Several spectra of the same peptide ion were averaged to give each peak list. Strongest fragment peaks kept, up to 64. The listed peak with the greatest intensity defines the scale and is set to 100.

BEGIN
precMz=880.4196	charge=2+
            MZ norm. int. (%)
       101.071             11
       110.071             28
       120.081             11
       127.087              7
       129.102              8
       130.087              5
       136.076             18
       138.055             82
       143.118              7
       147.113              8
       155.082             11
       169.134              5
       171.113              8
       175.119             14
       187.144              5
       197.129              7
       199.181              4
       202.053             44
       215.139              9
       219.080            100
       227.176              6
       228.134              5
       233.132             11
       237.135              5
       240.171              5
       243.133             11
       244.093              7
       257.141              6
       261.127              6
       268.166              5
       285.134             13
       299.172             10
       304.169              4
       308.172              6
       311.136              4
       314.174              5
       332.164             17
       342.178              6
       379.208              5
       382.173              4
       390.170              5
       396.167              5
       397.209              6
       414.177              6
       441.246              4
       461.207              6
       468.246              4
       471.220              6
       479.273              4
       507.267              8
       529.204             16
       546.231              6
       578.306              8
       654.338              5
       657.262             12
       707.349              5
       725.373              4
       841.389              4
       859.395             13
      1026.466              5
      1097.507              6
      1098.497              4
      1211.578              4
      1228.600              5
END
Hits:
1. AM(+15.99)IEAGAAAVHFEDQLA: 0.90
Chemical formula: C76H118N20O26S
Explained intensity: 41%
Backbone bonds with an ion: 5 of 16
Species: Escherichia coli
Order not shown by the fragments: A1-M2, G6-V10, H11-A17
Peak identities: 859.395 is y7; 1228.600 is y12; 219.080 is b2; 332.164 is b3; 461.207 is b4; 314.174 is y3-NH3; 841.389 is y7-H2O; 471.220 is y8-NH3²⁺; 1211.578 is y12-NH3; 155.082 is b2-CH4SO; 268.166 is b3-CH4SO; 397.209 is b4-CH4SO; 468.246 is b5-CH4SO; 304.169 is a3; 308.172 is internal AVH; 379.208 is internal AAVH; 390.170 is internal M(+15.99)IE; 396.167 is internal HFE-H2O; 414.177 is internal HFE; 529.204 is internal HFED; 101.071 is immonium Q; 110.071 is immonium H; 120.081 is immonium F

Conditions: This sample is of Escherichia coli origin. Fragmentation by HCD.